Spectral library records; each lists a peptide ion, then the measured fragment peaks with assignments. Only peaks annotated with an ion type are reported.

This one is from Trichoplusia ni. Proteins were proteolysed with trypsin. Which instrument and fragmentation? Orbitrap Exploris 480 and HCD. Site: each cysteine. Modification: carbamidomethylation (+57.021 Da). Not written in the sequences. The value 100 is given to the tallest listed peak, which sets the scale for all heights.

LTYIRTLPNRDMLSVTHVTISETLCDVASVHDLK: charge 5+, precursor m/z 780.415
129.102 22 y1-H2O
130.086 11 y1-NH3
133.043 35 Imm-C(cam)
136.076 12 Imm-Y
147.112 21 y1
187.144 10 a2
201.123 10 internal-LS
260.197 32 y2
276.065 17 internal-CD
375.224 10 y3
512.282 30 y4
572.278 19 y10++
611.351 17 y5
671.364 22 b17+++
671.697 32 b17+++ isotope
698.383 53 y6
704.386 19 b18+++
704.720 29 b18+++ isotope
738.068 46 b19+++
769.421 100 y7
775.763 15 b20+++
804.771 19 b21+++
847.785 35 b22+++
868.486 26 y8
881.470 53 b23+++
887.491 13 b15++
929.007 19 b16-H2O++
935.459 38 y17-NH3++
938.013 48 b16++
983.514 41 y9
1006.540 19 b17++
1010.849 44 b26+++
1056.080 17 b18++
1143.547 37 y10
1163.140 10 b20++
Confidence: good, 90%

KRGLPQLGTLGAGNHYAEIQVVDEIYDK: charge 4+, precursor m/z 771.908
129.102 58 y1-H2O
130.086 28 y1-NH3
136.076 28 Imm-Y
147.112 40 y1
226.118 40 internal-PQ
262.139 40 y2
332.200 52 b6-NH3++
340.713 33 b6++
397.254 35 b7++
400.217 25 internal-QLGT
425.203 75 y3
455.307 26 b4
467.284 45 b9-H2O++
476.290 47 b9++
523.826 32 b10-H2O++
538.286 29 y4
621.999 54 b18+++
667.330 45 y5
680.421 46 b6
782.358 68 y6
793.507 17 b7
881.424 74 y7
923.984 45 b18-NH3++
932.494 100 b18++
951.575 19 b9
980.494 61 y8
982.482 17 y17++
989.033 29 b19++
1010.983 39 y18++
1053.063 29 b20++
1053.562 42 b20++ isotope
1067.521 28 y19++
1108.544 33 y9
1118.050 18 y20++
1146.557 33 y21++
1350.676 21 y11
Confidence: firm, 99%

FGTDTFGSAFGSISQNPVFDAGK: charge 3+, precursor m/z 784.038
120.081 80 Imm-F
129.102 37 y1-H2O
130.086 8 y1-NH3
147.113 14 y1
169.134 12 internal-PV-CO
187.108 9 y2-NH3
197.129 11 internal-PV
198.087 8 internal-SQ-H2O
204.134 11 y2
205.097 11 b2
216.098 23 internal-SQ
275.171 28 y3
311.172 10 internal-NPV
330.142 9 internal-SQN
363.166 7 internal-FGSA
367.198 12 y7++
390.199 22 y4
421.172 9 b4
459.223 18 internal-PVFD
537.266 39 y5
636.337 13 y6
715.375 8 y7-H2O
733.388 100 y7
847.431 47 y8
866.366 16 b9-H2O
884.381 12 b9
958.465 9 y9-NH3
975.492 14 y9
1062.522 49 y10
1157.497 14 b12-H2O
Confidence: firm, 99%

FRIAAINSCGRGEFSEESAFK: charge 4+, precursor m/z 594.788
120.081 47 Imm-F
129.102 40 y1-H2O
130.086 25 y1-NH3
147.113 49 y1
217.081 6 internal-SE
287.151 6 b2-NH3
294.181 23 y2
304.177 5 b2
365.218 5 y3
452.249 17 y4
488.297 10 b4
531.339 22 a5
559.335 100 b5
581.291 13 y5
644.424 17 a6
672.313 10 y12++
672.419 33 b6
708.346 12 b13-NH3++
710.334 10 y6
716.858 12 b13++
752.331 15 y13++
752.831 15 y13++ isotope
781.882 6 b14-NH3++
786.463 13 b7
795.846 30 y14++
797.363 16 y7
825.401 6 b15-NH3++
843.858 10 y15-H2O++
844.359 21 y15-NH3++
852.867 27 y15++
Confidence: firm, 99%

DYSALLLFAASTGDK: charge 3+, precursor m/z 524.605
120.081 100 Imm-F
129.102 14 y1-H2O
136.076 15 Imm-Y
147.113 18 y1
191.118 16 internal-FA-CO
219.112 13 internal-FA
227.175 15 internal-LL
251.103 97 a2
272.161 27 internal-SAL
279.097 14 b2
319.161 15 y3
419.156 25 b4-H2O
420.208 20 y4
437.167 11 b4
507.242 29 y5
550.251 23 b5
578.278 56 y6
649.317 48 y7
796.383 51 y8
909.469 15 y9
Confidence: firm, 99%